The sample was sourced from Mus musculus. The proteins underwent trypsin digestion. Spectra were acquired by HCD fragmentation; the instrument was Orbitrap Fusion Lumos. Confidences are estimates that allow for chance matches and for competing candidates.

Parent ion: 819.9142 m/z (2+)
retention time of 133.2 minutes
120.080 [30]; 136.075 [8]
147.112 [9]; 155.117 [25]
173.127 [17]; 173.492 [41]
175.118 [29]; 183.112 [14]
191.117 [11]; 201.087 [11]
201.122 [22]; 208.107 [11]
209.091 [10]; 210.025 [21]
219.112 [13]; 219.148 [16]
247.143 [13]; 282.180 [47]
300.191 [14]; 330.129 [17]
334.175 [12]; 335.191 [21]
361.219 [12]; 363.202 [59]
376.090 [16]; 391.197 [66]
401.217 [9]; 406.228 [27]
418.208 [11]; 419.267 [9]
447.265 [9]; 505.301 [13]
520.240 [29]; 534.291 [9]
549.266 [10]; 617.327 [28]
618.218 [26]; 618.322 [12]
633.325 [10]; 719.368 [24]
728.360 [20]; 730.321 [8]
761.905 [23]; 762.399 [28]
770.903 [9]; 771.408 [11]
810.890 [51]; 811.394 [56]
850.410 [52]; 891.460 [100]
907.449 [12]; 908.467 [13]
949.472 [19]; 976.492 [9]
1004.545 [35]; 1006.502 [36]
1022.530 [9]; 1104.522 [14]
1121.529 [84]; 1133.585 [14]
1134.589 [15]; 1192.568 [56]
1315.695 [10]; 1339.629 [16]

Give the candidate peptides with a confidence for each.
LSVFAN(+0.98)GVMTSIQDR
Certainty: 0.99
Other candidates: n/a

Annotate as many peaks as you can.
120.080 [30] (immonium F); 136.075 [8] (n/a)
147.112 [9] (n/a); 155.117 [25] (n/a)
173.127 [17] (a2); 173.492 [41] (n/a)
175.118 [29] (y1); 183.112 [14] (b2-H2O)
191.117 [11] (n/a); 201.087 [11] (n/a)
201.122 [22] (b2); 208.107 [11] (n/a)
209.091 [10] (n/a); 210.025 [21] (n/a)
219.112 [13] (n/a); 219.148 [16] (n/a)
247.143 [13] (n/a); 282.180 [47] (b3-H2O)
300.191 [14] (b3); 330.129 [17] (n/a)
334.175 [12] (internal-SVF); 335.191 [21] (n/a)
361.219 [12] (n/a); 363.202 [59] (n/a)
376.090 [16] (n/a); 391.197 [66] (n/a)
401.217 [9] (n/a); 406.228 [27] (n/a)
418.208 [11] (y3); 419.267 [9] (a4)
447.265 [9] (b4); 505.301 [13] (n/a)
520.240 [29] (n/a); 534.291 [9] (n/a)
549.266 [10] (n/a); 617.327 [28] (n/a)
618.218 [26] (n/a); 618.322 [12] (y5)
633.325 [10] (b6); 719.368 [24] (y6)
728.360 [20] (n/a); 730.321 [8] (n/a)
761.905 [23] (n/a); 762.399 [28] (n/a)
770.903 [9] (n/a); 771.408 [11] (b8-H2O)
810.890 [51] (n/a); 811.394 [56] (p-NH3^2+)
850.410 [52] (y7); 891.460 [100] (n/a)
907.449 [12] (n/a); 908.467 [13] (n/a)
949.472 [19] (y8); 976.492 [9] (n/a)
1004.545 [35] (n/a); 1006.502 [36] (y9)
1022.530 [9] (n/a); 1104.522 [14] (n/a)
1121.529 [84] (y10); 1133.585 [14] (n/a)
1134.589 [15] (n/a); 1192.568 [56] (y11)
1315.695 [10] (n/a); 1339.629 [16] (y12)

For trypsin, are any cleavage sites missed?
No.

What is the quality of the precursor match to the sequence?
Error in ppm: +3.4 (calculated m/z 819.9114).

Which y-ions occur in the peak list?
y1, y3, y5, y6, y7, y8, y9, y10, y11 and y12.

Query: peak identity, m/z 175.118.
m/z 175.118 corresponds to y1, i.e. the last residue (R), charge 1+.